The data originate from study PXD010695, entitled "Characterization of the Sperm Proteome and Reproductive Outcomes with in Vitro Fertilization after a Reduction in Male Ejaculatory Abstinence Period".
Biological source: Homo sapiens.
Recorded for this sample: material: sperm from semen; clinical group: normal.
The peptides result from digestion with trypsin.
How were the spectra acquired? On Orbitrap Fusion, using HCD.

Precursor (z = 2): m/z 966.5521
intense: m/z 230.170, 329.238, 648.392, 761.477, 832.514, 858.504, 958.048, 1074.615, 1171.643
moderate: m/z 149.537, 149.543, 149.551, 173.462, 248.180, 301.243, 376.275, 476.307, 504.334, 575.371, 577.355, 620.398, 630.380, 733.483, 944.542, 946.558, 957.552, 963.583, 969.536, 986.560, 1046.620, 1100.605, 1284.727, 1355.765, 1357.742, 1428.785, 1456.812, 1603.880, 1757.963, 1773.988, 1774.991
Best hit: (tmt)-VFTAIANQPWAQK(tmt), 90%
Bonds covered: 11 of 12
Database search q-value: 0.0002
From protein: 26S proteasome non-ATPase regulatory subunit 5 (PSMD5, Q16401)
Species: Homo sapiens
Neutral mass: 1931.090 Da
Peak annotations:
y5	858.504
tag ion	230.170
b5	761.477
b4	648.392
b8	1074.615
y8	1171.643
b1	329.238
prec-NH3++	958.048
b6	832.514
y1	376.275
b3	577.355
y3	575.371
y2	504.334
b7	946.558
b2	476.307
y7	1100.605
a1	301.243
y12	1603.880
y9	1284.727
y10	1355.765
y6	986.560
y6-NH3	969.536
y11	1456.812
prec-H2O++	957.552
a8	1046.620
b4-H2O	630.380
a5	733.483
b10	1357.742
a4	620.398
b11	1428.785